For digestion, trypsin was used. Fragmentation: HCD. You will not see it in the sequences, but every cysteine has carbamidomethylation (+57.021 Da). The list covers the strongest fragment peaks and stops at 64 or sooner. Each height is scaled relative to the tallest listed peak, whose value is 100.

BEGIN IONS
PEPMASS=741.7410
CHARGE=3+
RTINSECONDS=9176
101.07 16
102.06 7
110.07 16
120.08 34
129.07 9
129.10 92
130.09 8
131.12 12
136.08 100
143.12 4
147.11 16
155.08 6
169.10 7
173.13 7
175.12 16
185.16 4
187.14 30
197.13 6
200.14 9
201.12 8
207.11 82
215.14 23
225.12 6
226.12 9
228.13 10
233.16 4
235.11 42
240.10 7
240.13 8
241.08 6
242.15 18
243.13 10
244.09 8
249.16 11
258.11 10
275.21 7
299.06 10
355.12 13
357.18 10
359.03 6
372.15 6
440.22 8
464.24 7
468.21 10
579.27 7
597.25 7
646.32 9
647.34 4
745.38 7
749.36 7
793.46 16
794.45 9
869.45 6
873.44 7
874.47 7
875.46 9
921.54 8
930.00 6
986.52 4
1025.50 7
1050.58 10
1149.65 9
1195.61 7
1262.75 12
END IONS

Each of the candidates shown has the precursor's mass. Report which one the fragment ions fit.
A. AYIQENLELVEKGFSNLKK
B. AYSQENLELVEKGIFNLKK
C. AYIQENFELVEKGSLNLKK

The answer is AYIQENLELVEKGFSNLKK, option A.

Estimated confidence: high
Interpreted peaks: 101.07 imm(Q), 102.06 imm(E), 120.08 imm(F), 129.10 y1-H2O, 130.09 y1-NH3, 136.08 imm(Y), 147.11 y1, 200.14 int(NL-CO), 207.11 a2, 215.14 int(LE-CO), 225.12 int(LE-H2O), 228.13 int(NL), 235.11 b2, 240.10 int(QE-H2O), 242.15 int(IQ), 243.13 int(LE), 244.09 int(EN), 258.11 int(QE), 275.21 y2, 357.18 int(ENL), 372.15 int(QEN), 793.46 y7, 874.47 y15²⁺, 921.54 y8, 930.00 y16-NH3²⁺, 986.52 y17-NH3²⁺, 1050.58 y9, 1149.65 y10, 1262.75 y11